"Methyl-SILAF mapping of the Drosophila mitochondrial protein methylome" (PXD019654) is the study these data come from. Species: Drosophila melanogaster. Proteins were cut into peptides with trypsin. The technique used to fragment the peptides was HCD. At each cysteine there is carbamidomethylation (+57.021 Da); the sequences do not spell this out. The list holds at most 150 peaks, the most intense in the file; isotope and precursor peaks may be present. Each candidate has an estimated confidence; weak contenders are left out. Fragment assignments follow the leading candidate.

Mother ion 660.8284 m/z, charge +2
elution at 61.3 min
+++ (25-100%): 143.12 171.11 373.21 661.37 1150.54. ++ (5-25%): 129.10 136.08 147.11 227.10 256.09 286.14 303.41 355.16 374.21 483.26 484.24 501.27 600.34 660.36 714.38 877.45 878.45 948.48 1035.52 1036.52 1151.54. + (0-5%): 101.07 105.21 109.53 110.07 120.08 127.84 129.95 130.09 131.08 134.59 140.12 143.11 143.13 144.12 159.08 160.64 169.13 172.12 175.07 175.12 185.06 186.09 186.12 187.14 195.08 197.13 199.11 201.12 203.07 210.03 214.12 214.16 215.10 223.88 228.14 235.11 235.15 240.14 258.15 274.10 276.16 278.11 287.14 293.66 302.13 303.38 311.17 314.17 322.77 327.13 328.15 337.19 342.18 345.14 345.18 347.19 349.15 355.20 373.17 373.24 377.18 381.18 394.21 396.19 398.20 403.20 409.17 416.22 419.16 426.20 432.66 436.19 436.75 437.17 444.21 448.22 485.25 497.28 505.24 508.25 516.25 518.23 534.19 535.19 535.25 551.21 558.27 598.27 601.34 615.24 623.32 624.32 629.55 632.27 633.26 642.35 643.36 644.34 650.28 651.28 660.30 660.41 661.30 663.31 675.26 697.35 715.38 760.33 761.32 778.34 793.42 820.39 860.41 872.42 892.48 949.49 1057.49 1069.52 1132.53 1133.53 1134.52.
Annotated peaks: 147.11 y1; 276.16 y2; 373.21 y3; 501.27 y4; 600.34 y5; 714.38 y6; 877.45 y7; 948.48 y8; 1035.52 y9; 1150.54 y10; 171.11 b2; 286.14 b3; 373.17 b4; 444.21 b5; 820.39 b8; 129.10 y1-H2O; 130.09 y1-NH3; 355.20 y3-H2O; 483.26 y4-H2O; 484.24 y4-NH3; 697.35 y6-NH3; 860.41 y7-NH3; 1132.53 y10-H2O; 355.16 b4-H2O; 426.20 b5-H2O; 143.12 a2; 258.15 a3; 345.18 a4; 416.22 a5; 131.08 internal-SA-CO; 159.08 internal-SA; 175.07 internal-DS-CO; 185.06 internal-DS-H2O; 186.12 internal-NV-CO; 199.11 internal-PE-CO; 203.07 internal-DS; 214.12 internal-NV; 215.10 internal-VD; 227.10 internal-PE; 228.14 internal-VQ; 235.11 internal-AY; 256.09 internal-DSA-H2O; 274.10 internal-DSA; 278.11 internal-YN; 302.13 internal-VDS; 342.18 internal-NVQ; 349.15 internal-AYN; 377.18 internal-YNV; 437.17 internal-DSAY; 448.22 internal-AYNV; 505.24 internal-YNVQ; 101.07 immonium Q; 136.08 immonium Y; 144.12 a2 isotope; 172.12 b2 isotope; 287.14 b3 isotope; 374.21 y3 isotope; 485.25 y4-NH3 isotope; 601.34 y5 isotope; 715.38 y6 isotope; 878.45 y7 isotope; 949.49 y8 isotope; 1036.52 y9 isotope; 1133.53 y10-H2O isotope; 1151.54 y10 isotope
Leading candidate: AVDSAYNVQPEK [99%]
Molecular formula: C57H89N15O21 | Precursor error: +4.9 ppm | Bond coverage: 10 of 11 | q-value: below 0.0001 | Taxon: Drosophila melanogaster | Measured neutral mass: 1319.642 Da | Residues whose order the peaks leave open: A1-V2